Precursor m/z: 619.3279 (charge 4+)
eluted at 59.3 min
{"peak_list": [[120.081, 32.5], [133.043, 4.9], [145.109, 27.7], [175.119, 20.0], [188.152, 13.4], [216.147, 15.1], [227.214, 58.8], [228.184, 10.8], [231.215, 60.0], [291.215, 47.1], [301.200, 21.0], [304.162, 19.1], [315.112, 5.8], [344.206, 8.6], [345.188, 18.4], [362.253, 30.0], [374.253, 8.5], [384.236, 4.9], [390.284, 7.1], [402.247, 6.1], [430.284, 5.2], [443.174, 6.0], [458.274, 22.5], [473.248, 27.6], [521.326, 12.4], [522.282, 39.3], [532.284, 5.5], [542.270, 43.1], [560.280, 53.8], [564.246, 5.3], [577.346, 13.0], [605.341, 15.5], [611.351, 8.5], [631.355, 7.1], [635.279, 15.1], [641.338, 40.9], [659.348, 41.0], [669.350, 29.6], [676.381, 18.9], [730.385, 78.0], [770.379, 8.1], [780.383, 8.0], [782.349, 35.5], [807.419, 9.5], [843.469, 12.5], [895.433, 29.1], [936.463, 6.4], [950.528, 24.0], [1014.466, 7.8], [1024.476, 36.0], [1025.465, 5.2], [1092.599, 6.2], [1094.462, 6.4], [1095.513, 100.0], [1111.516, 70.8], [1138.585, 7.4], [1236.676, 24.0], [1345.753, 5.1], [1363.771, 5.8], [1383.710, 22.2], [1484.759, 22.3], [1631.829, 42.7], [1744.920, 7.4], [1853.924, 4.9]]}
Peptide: (itraq4)-AQESVAIFTK(itraq4)PGC(cam)QFC(cam)AK(itraq4) (99%)
Modified residues: an iTRAQ 4-plex tag on the N-terminus, an iTRAQ 4-plex tag on K10, carbamidomethylation on C13, carbamidomethylation on C16 and an iTRAQ 4-plex tag on K18
Theoretical neutral mass: 2473.2823 Da
Cleavages seen: 15 of 17
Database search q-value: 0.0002
Marked peaks: 730.39 b6, 1111.52 y8, 560.28 b4, 291.22 y1, 542.27 b4-H2O, 1631.83 y11, 659.35 b5, 641.34 b5-H2O, 522.28 y3, 120.08 immonium F, 362.25 y2, 669.35 y4, 145.11 intact tag, 473.25 b3, 1484.76 y10, 1383.71 y9, 216.15 b1, 188.15 a1, 843.47 b7, 807.42 y11-H2O 2+, 344.21 b2, 374.25 internal TK(itraq4), 780.38 y5-NH3, 1014.47 y7, 1744.92 y12, 631.36 a5, 443.17 internal PGC(cam)Q, 315.11 internal PGC(cam), 532.28 a4, 133.04 immonium C(cam)
Likely interfering peptide: (itraq4)-AELFAMEER (2+, m/z 620.31): 175.12 y1, 304.16 y2, 345.19 b2, 458.27 b3, 564.25 y4, 605.34 b4, 635.28 y5, 676.38 b5, 782.35 y6, 895.43 y7, 936.46 b7, 1024.48 y8

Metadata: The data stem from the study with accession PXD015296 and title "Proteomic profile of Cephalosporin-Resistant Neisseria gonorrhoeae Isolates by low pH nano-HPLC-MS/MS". The specimen is from Neisseria gonorrhoeae. Cells grown 20 h on GC agar, lysed in urea/SDS with sonication, reduced, alkylated, acetone-precipitated, trypsin-digested, iTRAQ 4plex labelled and pooled; high-pH RP fractionation into 12 fractions; nano-LC C18 on Q Exactive. Experimental condition: material: cells; medium: GC agar; time: 20 h growth; extract: whole-cell lysate, tryptic peptides; itraq channels: reference strain ATCC 49226 (114) and three cephalosporin-resistant clinical isolates (115, 116, 117). The digestion used trypsin. The measurements were made on Q Exactive.